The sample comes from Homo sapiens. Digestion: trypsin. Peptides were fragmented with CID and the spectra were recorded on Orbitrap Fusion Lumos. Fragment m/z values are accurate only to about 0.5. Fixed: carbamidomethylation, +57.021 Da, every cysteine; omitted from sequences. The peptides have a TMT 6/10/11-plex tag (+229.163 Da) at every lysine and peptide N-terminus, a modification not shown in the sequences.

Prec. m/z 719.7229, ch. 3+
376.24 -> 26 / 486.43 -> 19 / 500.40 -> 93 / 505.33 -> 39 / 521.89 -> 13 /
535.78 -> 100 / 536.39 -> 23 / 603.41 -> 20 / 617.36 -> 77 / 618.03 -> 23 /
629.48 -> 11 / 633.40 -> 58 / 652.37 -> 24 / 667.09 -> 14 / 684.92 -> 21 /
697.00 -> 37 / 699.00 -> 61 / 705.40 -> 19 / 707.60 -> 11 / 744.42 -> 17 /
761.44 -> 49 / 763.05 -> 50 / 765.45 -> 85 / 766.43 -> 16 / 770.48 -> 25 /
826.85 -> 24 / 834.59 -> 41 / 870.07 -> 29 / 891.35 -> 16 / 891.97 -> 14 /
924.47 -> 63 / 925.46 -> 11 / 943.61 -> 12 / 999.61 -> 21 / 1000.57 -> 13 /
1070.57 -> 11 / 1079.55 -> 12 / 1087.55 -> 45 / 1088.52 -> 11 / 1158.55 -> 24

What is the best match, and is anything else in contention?
FQFLPHAYYQQEK
P(correct): 0.99

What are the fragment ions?
376.24 y1, 500.40 b6^2, 505.33 y2 or b2, 535.78 b7^2, 617.36 b8^2, 633.40 y3, 652.37 b3, 697.00 y9^2, 699.00 b9^2, 744.42 y4-17 or y10-18^2, 761.44 y4, 763.05 b10^2, 765.45 b4, 766.43 b4+i, 826.85 y11^2 or b11^2, 891.35 b12^2 or y12^2, 924.47 y5, 925.46 y5+i, 999.61 b6, 1000.57 b6+i, 1070.57 b7, 1087.55 y6, 1088.52 y6+i, 1158.55 y7

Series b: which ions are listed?
b3, b4, b6, b7, b8, b9 and b10.

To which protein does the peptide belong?
DNA-directed RNA polymerase I subunit RPA1 (POLR1A, O95602), residues 1319 to 1331.